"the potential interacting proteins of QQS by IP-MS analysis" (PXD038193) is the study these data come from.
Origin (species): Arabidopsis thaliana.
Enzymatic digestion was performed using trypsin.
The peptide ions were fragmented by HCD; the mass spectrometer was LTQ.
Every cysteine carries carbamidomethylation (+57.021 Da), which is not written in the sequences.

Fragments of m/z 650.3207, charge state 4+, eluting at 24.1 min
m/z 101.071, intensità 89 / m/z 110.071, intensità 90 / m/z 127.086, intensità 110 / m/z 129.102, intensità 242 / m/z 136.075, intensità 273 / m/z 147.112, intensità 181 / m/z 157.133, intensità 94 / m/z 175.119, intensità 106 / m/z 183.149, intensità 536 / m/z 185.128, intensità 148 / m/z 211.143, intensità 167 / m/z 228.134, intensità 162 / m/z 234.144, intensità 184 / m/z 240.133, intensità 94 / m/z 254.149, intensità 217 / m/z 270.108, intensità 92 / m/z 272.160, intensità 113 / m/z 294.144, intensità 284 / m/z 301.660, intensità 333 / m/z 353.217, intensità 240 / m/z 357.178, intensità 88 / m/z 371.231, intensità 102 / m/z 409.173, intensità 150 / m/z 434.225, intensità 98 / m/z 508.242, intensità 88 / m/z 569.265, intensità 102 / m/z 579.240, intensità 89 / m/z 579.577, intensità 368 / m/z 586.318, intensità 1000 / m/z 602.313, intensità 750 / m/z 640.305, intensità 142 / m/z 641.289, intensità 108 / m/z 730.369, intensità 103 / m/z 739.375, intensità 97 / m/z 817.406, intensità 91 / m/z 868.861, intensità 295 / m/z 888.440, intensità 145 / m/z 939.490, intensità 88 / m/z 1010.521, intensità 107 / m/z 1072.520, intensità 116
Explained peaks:
ion	m/z
y1	147.112
y2	234.144
y4	434.225
y6	602.313
y6 2+	301.660
y8	730.369
y13 2+	508.242
b2	185.128
b3	272.160
b4	371.231
b12	939.490
b13	1010.521
y1-H2O	129.102
y8-NH3 2+	357.178
b3-H2O	254.149
b4-H2O	353.217
a2	157.133
int. GVA	228.134
int. APA	240.133
Candidate sequences:
#1 LASVPSGGGGGVAVASATSGGGGGGGAPAAESK - good, 90%
Modified residues: none; Elemental formula: C106H176N34O42; Theoretical neutral mass: 2597.2681 Da; Precursor error: -5.6 ppm; Share of listed intensity explained: 44%; Neutral mass: 2597.254 Da; Residues the ladder does not order: L1-A2, P5-V12, V14-G20, G26-A27, P28-A29, A30-E31